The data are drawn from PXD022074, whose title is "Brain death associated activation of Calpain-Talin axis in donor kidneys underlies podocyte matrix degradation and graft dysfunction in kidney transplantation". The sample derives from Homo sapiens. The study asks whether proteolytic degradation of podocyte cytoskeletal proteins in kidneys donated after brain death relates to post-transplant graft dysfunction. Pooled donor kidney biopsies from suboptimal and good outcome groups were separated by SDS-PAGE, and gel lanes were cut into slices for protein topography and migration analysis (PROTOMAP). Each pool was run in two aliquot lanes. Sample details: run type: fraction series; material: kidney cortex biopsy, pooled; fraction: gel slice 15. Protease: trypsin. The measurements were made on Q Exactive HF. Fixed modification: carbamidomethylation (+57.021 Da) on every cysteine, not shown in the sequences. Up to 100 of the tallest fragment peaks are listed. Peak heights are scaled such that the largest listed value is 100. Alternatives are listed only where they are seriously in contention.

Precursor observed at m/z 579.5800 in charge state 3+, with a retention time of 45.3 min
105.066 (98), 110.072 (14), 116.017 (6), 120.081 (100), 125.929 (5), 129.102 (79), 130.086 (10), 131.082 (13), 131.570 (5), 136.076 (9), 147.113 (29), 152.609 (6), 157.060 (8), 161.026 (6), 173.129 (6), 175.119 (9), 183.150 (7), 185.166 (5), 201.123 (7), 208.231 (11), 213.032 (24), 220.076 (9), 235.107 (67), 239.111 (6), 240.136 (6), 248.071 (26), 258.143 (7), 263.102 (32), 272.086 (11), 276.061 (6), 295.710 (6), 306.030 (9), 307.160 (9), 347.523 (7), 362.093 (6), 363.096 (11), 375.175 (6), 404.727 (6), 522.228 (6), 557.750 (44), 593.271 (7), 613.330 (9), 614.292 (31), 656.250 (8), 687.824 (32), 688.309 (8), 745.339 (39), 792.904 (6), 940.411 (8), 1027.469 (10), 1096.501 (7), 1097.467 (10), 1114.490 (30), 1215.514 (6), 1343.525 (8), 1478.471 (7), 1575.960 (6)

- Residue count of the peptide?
  Residue count: 14.

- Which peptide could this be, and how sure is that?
  SCDFLSSFRDSCQK
Assignment confidence: high

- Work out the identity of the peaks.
  120.081: immonium F | 129.102: y1-H2O | 130.086: y1-NH3 | 147.113: y1 | 173.129: LS-CO internal | 201.123: LS internal | 220.076: a2 | 235.107: SF internal | 248.071: b2 | 258.143: y2-NH3 | 263.102: DF internal | 363.096: b3 | 522.228: y4 | 557.750: y9^2+ | 614.292: y10^2+ | 687.824: y11^2+ | 745.339: y12^2+ | 1027.469: y8 | 1097.467: y9-NH3 | 1114.490: y9 | 1215.514: b10

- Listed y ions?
  y1, y4, y8, y9, y10, y11 and y12.

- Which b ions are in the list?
  b2, b3 and b10.